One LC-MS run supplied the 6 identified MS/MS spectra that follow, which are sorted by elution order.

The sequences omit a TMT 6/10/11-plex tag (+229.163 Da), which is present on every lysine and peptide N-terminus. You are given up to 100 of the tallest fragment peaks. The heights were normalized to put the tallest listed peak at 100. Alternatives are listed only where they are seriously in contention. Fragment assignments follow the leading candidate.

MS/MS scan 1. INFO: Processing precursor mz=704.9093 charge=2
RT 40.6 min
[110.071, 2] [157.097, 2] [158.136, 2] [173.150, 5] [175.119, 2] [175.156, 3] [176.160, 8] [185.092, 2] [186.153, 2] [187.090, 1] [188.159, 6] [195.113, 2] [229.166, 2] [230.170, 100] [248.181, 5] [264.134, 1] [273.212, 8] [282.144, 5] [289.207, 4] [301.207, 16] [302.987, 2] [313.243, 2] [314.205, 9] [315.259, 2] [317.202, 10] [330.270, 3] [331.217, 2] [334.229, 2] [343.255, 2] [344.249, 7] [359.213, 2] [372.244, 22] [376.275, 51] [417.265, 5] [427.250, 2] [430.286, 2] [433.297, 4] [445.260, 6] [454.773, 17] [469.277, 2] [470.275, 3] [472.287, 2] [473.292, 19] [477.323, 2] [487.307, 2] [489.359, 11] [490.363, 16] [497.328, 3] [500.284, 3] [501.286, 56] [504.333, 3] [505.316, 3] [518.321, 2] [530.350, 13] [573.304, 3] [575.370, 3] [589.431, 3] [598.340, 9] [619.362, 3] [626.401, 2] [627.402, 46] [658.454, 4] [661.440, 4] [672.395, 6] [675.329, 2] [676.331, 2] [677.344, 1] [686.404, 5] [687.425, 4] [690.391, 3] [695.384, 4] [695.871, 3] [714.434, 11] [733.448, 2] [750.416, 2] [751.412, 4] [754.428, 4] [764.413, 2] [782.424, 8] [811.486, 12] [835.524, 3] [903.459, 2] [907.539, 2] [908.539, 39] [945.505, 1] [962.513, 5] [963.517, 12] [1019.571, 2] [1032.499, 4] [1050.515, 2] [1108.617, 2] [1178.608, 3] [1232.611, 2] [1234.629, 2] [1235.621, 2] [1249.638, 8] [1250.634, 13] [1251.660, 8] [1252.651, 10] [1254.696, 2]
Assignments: 157.10 (PS-CO internal), 185.09 (PS internal), 195.11 (PP internal), 230.17 (intact tag), 264.13 (PPS-H2O internal), 273.21 (a1), 282.14 (PPS internal), 301.21 (b1), 344.25 (a2), 372.24 (b2), 376.28 (y1), 433.30 (y2), 454.77 (y7^2), 473.29 (a3), 501.29 (b3), 530.35 (y3), 598.34 (b4), 627.40 (y4), 714.43 (y5), 754.43 (a6), 764.41 (b6-H2O), 782.42 (b6), 811.49 (y6), 908.54 (y7), 1019.57 (y8-H2O), 1108.62 (y9)
Putative peptide: AAEPPSPPGK
Match confidence: confident
PTMs: only the fixed ones | Monoisotopic mass: 1407.8128 Da | Mass error: -6.2 ppm | Backbone bonds with an ion: 9 of 9 | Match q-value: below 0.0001 | Source protein: Titin (TTN, A0A5F5PKC5) | Protein's organism: Equus caballus

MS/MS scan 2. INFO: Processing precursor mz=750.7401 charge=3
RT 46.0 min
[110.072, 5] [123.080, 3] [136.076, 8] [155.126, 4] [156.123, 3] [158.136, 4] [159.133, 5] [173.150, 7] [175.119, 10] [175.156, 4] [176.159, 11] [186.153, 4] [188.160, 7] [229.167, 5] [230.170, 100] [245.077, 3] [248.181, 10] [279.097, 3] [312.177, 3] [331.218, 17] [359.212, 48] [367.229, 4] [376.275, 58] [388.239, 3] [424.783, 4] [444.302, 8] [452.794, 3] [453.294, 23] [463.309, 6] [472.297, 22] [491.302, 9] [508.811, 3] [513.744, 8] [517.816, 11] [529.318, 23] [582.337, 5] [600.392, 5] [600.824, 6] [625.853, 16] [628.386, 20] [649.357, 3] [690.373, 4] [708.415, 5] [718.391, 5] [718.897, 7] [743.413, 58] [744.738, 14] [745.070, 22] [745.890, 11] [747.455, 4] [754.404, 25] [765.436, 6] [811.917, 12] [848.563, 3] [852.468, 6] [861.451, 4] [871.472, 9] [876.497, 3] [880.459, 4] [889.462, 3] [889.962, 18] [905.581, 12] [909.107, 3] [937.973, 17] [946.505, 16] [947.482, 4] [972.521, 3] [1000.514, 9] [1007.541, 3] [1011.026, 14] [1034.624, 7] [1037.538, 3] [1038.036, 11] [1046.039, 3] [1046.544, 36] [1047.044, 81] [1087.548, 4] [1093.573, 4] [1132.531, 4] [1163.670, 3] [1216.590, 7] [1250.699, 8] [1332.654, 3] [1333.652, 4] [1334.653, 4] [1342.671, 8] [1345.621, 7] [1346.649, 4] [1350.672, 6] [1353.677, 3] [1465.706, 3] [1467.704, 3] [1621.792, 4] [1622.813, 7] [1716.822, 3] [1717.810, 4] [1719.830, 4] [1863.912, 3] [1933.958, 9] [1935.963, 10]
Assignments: 230.17 (intact tag), 331.22 (a1), 359.21 (b1), 376.28 (y1), 424.78 (y3^2), 444.30 (a2), 453.29 (y4^2), 472.30 (b2), 491.30 (y2), 508.81 (y5-H2O^2), 517.82 (y5^2), 529.32 (b3), 582.34 (y6^2), 600.39 (a4), 625.85 (y7^2), 628.39 (b4), 690.37 (y8^2), 743.41 (b5), 744.74 (precursor-H2O^3), 745.07 (precursor-NH3^3), 745.89 (y9-NH3^2), 754.40 (y9^2), 811.92 (y10^2), 848.56 (y3), 861.45 (y11^2), 871.47 (b6), 880.46 (b12^2), 889.96 (y12^2), 905.58 (y4), 937.97 (b13^2), 946.51 (y13^2), 972.52 (a7), 1000.51 (b7), 1034.62 (y5), 1087.55 (b8), 1163.67 (y6), 1216.59 (b9), 1250.70 (y7), 1345.62 (b10), 1622.81 (y10)
Putative peptide: ELGVDQESEEGKDK
Match confidence: confident
PTMs: only the fixed ones | Monoisotopic mass: 2249.1996 Da | Mass error: -0.5 ppm | Backbone bonds with an ion: 13 of 13 | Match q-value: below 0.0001 | Source protein: Calpain-3 (CAPN3, A0A5F5Q268) | Protein's organism: Equus caballus

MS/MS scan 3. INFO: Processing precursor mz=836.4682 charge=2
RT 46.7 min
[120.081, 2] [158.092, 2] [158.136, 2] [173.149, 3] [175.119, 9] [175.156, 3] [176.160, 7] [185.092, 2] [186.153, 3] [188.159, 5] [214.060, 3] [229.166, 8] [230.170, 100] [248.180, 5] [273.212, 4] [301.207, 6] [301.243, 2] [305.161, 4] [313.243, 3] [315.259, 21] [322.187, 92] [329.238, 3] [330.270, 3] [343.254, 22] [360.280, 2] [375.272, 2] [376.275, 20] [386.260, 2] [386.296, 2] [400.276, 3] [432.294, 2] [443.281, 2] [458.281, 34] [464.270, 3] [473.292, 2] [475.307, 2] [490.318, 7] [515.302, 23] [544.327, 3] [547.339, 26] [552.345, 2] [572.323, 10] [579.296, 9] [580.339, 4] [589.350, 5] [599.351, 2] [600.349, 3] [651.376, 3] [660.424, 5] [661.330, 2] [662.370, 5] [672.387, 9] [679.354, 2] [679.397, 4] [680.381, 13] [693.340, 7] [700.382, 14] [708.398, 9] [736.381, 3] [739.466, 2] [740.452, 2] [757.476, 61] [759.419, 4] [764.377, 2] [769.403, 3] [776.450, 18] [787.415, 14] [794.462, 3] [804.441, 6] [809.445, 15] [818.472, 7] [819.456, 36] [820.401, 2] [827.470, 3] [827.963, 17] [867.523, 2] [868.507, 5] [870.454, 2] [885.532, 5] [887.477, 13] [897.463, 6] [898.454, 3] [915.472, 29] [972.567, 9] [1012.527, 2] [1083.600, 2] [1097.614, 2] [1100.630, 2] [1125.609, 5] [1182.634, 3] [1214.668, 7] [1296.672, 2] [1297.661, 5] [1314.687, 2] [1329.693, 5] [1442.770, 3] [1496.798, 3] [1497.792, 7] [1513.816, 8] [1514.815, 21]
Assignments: 230.17 (intact tag), 315.26 (a1), 343.25 (b1), 376.28 (y1), 458.28 (b2), 473.29 (y2-NH3), 490.32 (y2), 544.33 (a3), 547.34 (y3), 572.32 (b3), 660.42 (y4), 672.39 (a4), 700.38 (b4), 740.45 (y5-NH3), 757.48 (y5), 759.42 (a5), 769.40 (b5-H2O), 787.42 (b5), 827.47 (precursor-H2O^2), 827.96 (precursor-NH3^2), 868.51 (y6-NH3), 885.53 (y6), 887.48 (a6), 897.46 (b6-H2O), 898.45 (b6-NH3), 915.47 (b6), 972.57 (y7), 1012.53 (b7), 1083.60 (y8-NH3), 1097.61 (a8), 1100.63 (y8), 1125.61 (b8), 1182.63 (b9), 1214.67 (y9), 1296.67 (b10), 1329.69 (y10)
Putative peptide: IDNQSQPLGNK
Match confidence: confident
PTMs: only the fixed ones | Monoisotopic mass: 1670.9357 Da | Mass error: -8.3 ppm | Backbone bonds with an ion: 10 of 10 | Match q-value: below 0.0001 | Source protein: Tropomodulin 1 (TMOD1, A0A9L0T5M2) | Protein's organism: Equus caballus

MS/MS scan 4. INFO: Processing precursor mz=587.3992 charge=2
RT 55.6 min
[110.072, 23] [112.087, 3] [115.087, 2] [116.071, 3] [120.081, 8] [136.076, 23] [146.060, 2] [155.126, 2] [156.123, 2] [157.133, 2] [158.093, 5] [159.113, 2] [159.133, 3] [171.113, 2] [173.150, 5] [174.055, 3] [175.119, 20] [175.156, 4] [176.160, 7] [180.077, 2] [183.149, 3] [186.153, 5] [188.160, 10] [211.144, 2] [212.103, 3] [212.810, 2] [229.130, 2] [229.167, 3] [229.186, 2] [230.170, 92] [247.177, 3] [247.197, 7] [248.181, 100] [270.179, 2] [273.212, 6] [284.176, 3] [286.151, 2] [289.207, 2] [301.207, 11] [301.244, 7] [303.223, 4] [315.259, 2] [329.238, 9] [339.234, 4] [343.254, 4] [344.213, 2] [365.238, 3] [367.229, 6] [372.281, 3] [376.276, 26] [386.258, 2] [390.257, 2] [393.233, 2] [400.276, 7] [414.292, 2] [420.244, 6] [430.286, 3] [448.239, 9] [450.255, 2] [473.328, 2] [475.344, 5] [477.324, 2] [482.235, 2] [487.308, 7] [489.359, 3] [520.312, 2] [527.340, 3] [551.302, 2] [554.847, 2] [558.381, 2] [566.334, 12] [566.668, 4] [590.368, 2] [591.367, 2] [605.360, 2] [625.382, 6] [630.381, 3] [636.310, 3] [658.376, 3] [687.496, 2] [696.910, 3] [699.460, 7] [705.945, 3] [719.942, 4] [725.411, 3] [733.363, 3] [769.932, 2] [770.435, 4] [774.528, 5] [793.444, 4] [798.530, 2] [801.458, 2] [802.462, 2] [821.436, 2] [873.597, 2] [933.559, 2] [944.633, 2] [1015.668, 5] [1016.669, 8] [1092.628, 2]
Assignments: 230.17 (intact tag), 273.21 (a1), 301.21 (b1), 372.28 (a2), 376.28 (y1), 400.28 (b2), 475.34 (y2), 487.31 (b3), 687.50 (y4), 699.46 (b5), 774.53 (y5), 798.53 (b6), 873.60 (y6)
Putative peptide: AVSVLVK
Match confidence: probable
PTMs: only the fixed ones | Monoisotopic mass: 1172.7898 Da | Mass error: -5.1 ppm | Backbone bonds with an ion: 5 of 6 | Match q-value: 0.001

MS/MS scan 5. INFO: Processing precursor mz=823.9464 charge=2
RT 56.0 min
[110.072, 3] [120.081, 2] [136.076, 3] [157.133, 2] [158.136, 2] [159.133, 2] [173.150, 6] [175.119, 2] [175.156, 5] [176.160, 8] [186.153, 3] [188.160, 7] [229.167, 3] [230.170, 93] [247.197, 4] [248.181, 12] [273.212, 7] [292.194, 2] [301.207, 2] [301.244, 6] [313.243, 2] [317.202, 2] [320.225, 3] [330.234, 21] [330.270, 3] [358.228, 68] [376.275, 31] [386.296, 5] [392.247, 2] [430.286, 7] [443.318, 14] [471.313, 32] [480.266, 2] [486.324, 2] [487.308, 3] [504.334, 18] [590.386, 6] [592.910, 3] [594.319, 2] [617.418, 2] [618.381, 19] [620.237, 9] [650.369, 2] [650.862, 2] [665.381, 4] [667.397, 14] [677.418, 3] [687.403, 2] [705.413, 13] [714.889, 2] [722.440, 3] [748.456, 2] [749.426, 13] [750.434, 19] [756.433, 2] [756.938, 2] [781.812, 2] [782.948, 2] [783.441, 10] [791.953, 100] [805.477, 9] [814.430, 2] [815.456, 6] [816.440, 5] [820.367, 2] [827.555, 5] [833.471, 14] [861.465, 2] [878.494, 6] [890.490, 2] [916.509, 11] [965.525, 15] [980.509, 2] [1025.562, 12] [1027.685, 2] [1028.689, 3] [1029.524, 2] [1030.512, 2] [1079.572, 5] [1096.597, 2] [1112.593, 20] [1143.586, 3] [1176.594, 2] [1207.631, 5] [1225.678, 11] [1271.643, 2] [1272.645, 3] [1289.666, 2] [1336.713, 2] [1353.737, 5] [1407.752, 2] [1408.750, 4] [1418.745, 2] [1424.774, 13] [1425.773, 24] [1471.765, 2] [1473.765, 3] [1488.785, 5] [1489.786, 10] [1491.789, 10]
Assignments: 120.08 (immonium F), 136.08 (immonium Y), 230.17 (intact tag), 330.23 (a1), 358.23 (b1), 376.28 (y1), 443.32 (a2), 471.31 (b2), 486.32 (y2-H2O), 487.31 (y2-NH3), 504.33 (y2), 590.39 (a3), 618.38 (b3), 650.37 (y3-NH3), 667.40 (y3), 677.42 (a4), 687.40 (b4-H2O), 705.41 (b4), 750.43 (y4-CH4SO), 791.95 (precursor-CH4SO^2), 805.48 (a5), 814.43 (y4), 815.46 (b5-H2O), 816.44 (b5-NH3), 833.47 (b5), 878.49 (y5-CH4SO), 916.51 (b6-CH4SO), 965.53 (y6-CH4SO), 980.51 (b6), 1029.52 (y6), 1079.57 (b7-CH4SO), 1112.59 (y7-CH4SO), 1176.59 (y7), 1207.63 (b8-CH4SO), 1225.68 (y8-CH4SO), 1272.65 (y8-NH3), 1289.67 (y8)
Putative peptide: QIFSQM(+15.99)YQK
Match confidence: confident
PTMs: oxidation on M6 | Monoisotopic mass: 1645.8904 Da | Mass error: -7.3 ppm | Backbone bonds with an ion: 8 of 8 | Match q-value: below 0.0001 | Source protein: Annexin (ANXA7, A0A5F5PP70) | Protein's organism: Equus caballus

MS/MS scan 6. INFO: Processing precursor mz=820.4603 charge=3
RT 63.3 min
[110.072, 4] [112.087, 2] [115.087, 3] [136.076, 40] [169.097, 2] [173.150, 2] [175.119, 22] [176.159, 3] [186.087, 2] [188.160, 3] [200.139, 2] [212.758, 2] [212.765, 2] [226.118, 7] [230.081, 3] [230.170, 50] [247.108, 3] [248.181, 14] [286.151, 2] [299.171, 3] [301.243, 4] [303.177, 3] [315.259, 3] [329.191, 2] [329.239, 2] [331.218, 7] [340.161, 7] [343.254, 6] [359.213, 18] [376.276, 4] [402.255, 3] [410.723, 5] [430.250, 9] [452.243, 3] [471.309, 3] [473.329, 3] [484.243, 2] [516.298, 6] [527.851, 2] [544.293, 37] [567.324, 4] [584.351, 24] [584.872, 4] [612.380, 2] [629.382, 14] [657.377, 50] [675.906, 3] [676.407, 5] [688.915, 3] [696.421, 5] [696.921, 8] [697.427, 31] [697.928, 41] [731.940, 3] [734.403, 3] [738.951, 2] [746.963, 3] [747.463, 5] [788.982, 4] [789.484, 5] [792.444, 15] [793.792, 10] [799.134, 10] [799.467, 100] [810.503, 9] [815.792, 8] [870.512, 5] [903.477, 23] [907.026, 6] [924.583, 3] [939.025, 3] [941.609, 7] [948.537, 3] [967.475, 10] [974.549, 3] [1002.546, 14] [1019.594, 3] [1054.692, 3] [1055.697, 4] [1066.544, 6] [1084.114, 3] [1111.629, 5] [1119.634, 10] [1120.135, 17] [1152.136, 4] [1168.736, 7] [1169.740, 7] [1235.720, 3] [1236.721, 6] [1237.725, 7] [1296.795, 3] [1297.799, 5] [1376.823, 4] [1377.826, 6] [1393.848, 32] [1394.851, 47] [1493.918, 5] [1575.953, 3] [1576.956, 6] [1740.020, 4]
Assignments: 112.09 (immonium R-NH3), 136.08 (immonium Y), 175.12 (y1), 230.17 (intact tag), 286.15 (y2-NH3), 299.17 (ANI internal), 303.18 (y2), 331.22 (a1), 340.16 (PQN internal), 359.21 (b1), 402.26 (a2), 430.25 (b2), 471.31 (y6^2), 516.30 (a3), 527.85 (y7^2), 544.29 (b3), 567.32 (y5-NH3), 584.35 (y5), 584.87 (y8^2), 629.38 (a4), 657.38 (b4), 688.92 (y10-NH3^2), 697.43 (y10^2), 697.93 (y10^2 M+1), 746.96 (y11^2), 747.46 (y11^2 M+1), 799.13 (precursor-CH4SO^3), 810.50 (PQNIK internal), 903.48 (b6-CH4SO), 924.58 (y6-NH3), 941.61 (y6), 967.48 (b6), 1002.55 (b7-CH4SO), 1054.69 (y7), 1055.70 (y7 M+1), 1066.54 (b7), 1168.74 (y8), 1169.74 (y8 M+1), 1296.80 (y9), 1297.80 (y9 M+1), 1376.82 (y10-NH3), 1377.83 (y10-NH3 M+1), 1393.85 (y10), 1394.85 (y10 M+1), 1575.95 (y12-CH4SO)
Putative peptide: EANIYM(+15.99)VPQNIKPALQR
Match confidence: confident
PTMs: oxidation on M6 | Monoisotopic mass: 2458.3772 Da | Mass error: -7.4 ppm | Backbone bonds with an ion: 13 of 16 | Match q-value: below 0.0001 | Source protein: Dysferlin (DYSF, A0A9L0R8C2) | Protein's organism: Equus caballus

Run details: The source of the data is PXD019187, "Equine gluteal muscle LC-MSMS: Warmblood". In terms of species, the sample is from Equus caballus. The study asks which molecular changes drive myofibrillar myopathy (MFM) in Warmblood horses. Gluteus medius biopsies from 5 MFM and 4 control Warmblood horses were profiled by TMT10 quantitative proteomics alongside a separate mRNA-seq dataset. Conditions of this sample: strain: Warmblood; material: gluteus medius muscle; mixed groups: myofibrillar myopathy and control horses in one TMT10 set; extract: RIPA buffer protein extract, tryptic peptides. The protease used was trypsin. Recorded on Q Exactive HF.